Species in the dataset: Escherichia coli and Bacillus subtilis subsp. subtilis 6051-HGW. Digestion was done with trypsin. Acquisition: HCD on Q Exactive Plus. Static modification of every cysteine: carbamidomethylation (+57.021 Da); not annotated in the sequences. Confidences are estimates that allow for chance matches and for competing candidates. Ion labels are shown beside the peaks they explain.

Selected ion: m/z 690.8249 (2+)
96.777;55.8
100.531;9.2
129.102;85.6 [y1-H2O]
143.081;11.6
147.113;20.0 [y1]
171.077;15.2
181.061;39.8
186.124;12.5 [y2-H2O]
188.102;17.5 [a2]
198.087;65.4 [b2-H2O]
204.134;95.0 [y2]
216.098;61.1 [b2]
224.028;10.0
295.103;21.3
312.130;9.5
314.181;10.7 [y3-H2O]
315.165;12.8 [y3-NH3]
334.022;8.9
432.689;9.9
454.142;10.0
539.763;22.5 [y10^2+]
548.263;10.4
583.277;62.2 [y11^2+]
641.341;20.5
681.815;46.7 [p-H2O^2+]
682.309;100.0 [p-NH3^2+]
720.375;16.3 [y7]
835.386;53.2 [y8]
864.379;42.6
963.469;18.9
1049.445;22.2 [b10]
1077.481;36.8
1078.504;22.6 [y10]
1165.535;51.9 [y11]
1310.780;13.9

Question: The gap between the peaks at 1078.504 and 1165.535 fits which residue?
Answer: gap=87.031; residue=serine (S); residue mass=87.032

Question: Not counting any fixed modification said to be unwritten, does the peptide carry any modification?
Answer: None to report.

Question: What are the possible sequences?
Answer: NTSDKDMSGLQGK
Match confidence: high, 99%